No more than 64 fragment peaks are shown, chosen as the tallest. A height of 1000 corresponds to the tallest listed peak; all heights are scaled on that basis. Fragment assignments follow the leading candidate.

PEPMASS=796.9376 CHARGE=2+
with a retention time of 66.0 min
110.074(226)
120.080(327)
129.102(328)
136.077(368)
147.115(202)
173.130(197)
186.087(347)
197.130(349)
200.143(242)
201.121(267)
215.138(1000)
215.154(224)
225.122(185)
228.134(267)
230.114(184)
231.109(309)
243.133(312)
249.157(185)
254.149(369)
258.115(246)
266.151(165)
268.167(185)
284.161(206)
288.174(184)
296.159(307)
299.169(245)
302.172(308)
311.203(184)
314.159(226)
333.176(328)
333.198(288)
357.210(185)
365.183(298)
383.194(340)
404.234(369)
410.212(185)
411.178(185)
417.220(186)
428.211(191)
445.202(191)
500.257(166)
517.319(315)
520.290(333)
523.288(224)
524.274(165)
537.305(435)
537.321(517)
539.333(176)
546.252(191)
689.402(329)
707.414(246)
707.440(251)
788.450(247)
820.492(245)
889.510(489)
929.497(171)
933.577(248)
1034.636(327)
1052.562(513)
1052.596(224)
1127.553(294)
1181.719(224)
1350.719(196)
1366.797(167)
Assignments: y1-H2O (129.102), imm Y (136.077), y1 (147.115), a2 (215.138), b2-H2O (225.122), b2 (243.133), int(TVT-H2O) (284.161), b3-H2O (296.159), int(TVT) (302.172), y2 (333.198), y3 (404.234), b4 (428.211), y4 (517.319), b5-H2O (523.288), b5-NH3 (524.274), y6 (689.402), y8 (889.510), y9 (1052.562), y12 (1350.719)
Best hit: EIANLYTVTALAWK
Confidence: 99%
PTMs: none; Formula: C75H117N17O21; Monoisotopic mass: 1591.8610 Da; Precursor error: -0.2 ppm; Matched intensity: 36%; Species: Mus musculus; Neutral mass: 1591.861 Da; Stretches of unproven order: E1-I2, A3-N4, T7-V8, T9-A10

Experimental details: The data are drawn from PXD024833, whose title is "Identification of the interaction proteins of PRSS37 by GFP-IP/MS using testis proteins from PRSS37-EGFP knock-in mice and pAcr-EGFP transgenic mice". The sample analysed here came from Mus musculus. Proteolysis: trypsin. Instrument for these spectra: TripleTOF 5600.